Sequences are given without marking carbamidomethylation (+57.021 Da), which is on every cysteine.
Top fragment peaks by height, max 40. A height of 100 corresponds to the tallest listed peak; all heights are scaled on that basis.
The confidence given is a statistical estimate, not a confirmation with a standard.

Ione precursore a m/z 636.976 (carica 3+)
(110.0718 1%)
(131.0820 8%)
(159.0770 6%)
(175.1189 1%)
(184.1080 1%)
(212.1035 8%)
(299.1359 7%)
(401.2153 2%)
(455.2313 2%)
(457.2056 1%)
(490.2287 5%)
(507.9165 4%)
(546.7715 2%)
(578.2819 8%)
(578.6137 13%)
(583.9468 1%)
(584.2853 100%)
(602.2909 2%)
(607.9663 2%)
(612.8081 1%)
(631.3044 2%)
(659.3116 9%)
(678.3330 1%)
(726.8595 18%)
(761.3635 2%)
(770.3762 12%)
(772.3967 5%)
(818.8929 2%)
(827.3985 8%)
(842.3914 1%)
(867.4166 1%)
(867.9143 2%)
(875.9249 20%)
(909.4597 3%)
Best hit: SAPNSPMAMLHIGSNPER
Assignment confidence: 99%
Could also be: none
Modifications: none; Theoretical neutral mass: 1907.8982 Da; Bond coverage: 13 of 17; From protein: Transcription factor EB (TFEB, P19484); Position in protein: 138-155; Order not shown by the fragments: A8-L10, S14-N15, P16-E17
Fragment matches: 584.2853 is y5-H2O, 875.9249 is y16 2+, 726.8595 is y13 2+, 770.3762 is y14 2+, 659.3116 is y6, 131.0820 is a2, 827.3985 is y15 2+, 212.1035 is int. PN, 299.1359 is int. PNS, 159.0770 is b2, 772.3967 is y7, 909.4597 is y8, 455.2313 is y8 2+, 607.9663 is y17 3+, 761.3635 is y14-H2O 2+, 631.3044 is precursor-NH3 3+, 867.9143 is y16-NH3 2+ iso1, 401.2153 is y3, 602.2909 is y5, 612.8081 is y11 2+, 867.4166 is y16-NH3 2+, 457.2056 is b5, 110.0718 is immonium H, 184.1080 is int. PN-CO, 678.3330 is y12 2+, 175.1189 is y1

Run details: Source organism: Homo sapiens. The peptide ions were fragmented by HCD.